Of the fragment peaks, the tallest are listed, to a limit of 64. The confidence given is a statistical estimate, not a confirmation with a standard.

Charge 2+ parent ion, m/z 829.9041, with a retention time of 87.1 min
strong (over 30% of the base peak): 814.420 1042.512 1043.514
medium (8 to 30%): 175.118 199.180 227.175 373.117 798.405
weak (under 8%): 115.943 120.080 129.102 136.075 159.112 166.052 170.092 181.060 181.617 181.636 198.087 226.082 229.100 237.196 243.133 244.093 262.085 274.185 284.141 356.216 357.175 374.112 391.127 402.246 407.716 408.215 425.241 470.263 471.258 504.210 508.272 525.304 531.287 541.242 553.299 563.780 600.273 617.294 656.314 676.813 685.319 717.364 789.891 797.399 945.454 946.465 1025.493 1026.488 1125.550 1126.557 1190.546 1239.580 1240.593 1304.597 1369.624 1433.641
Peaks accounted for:
  175.118 y1 +R
  274.185 y2 +V
  402.246 y3 +Q
  531.287 y4 +E
  717.364 y5 +W
  814.420 y6 +P
  407.716 y6++
  945.454 y7 +M
  1042.512 y8 +P
  227.175 b2 +LL
  356.216 b3 +E
  470.263 b4 +N
  617.294 b5 +M[Oxidation]
  797.399 y6-NH3
  1025.493 y8-NH3
  1125.550 y9-CH4SO
  553.299 b5-CH4SO
  600.273 b5-NH3
  199.180 a2
  357.175 int(LEN)
  373.117 int(ENM[Oxidation]-H2O)
  391.127 int(ENM[Oxidation])
  504.210 int(LENM[Oxidation])
  541.242 int(PWEQ)
  1026.488 y8-NH3 iso1
Potential peptides:
1) LLENM[Oxidation]PMPWEQVR - firm
Modifications: oxidation on M5 | Chemical formula: C73H115N19O21S2 | Precursor error: -1.2 ppm | Intensity explained: 45% | Bonds covered: 11 of 12 | Observed mass: 1657.794 Da | Order not fixed by the main ion series: none

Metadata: In terms of species, the sample is from Arabidopsis thaliana. Digestion protease: trypsin. Acquisition: HCD on Orbitrap Fusion.